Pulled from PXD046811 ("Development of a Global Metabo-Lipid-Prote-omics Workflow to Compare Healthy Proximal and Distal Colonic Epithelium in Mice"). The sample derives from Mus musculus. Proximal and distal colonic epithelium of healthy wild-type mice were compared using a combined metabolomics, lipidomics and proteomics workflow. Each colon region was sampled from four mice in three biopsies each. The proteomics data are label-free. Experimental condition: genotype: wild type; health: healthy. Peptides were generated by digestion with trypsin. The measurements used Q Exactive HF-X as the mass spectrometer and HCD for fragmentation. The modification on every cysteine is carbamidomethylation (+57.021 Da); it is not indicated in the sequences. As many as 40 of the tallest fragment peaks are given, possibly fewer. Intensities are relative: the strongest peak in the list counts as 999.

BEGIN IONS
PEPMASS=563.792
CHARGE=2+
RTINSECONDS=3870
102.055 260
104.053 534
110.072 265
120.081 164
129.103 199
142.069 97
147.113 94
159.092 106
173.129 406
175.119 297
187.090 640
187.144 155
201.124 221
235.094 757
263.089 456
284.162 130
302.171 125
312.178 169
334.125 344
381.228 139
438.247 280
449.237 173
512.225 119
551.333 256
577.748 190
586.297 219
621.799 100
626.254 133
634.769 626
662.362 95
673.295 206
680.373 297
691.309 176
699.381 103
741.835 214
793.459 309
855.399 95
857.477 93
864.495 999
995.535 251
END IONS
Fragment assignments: 864.50 [y8], 235.09 [a2], 104.05 [imm(M)], 263.09 [b2], 334.13 [b3], 793.46 [y7], 680.37 [y6], 438.25 [y4], 110.07 [imm(H)], 102.06 [imm(E)], 551.33 [y5], 995.54 [y9], 129.10 [y1-H2O], 381.23 [y3], 662.36 [y6-H2O], 147.11 [y1]
Ranked matches:
* MMALELGPHK [secure, 99%]
Formula: C49H83N13O13S2; Calculated mass: 1125.5675 Da; From protein: L-xylulose reductase (Dcxr, Q91X52); Residues: 162-171; Protein's organism: Mus musculus; Measured neutral mass: 1125.569 Da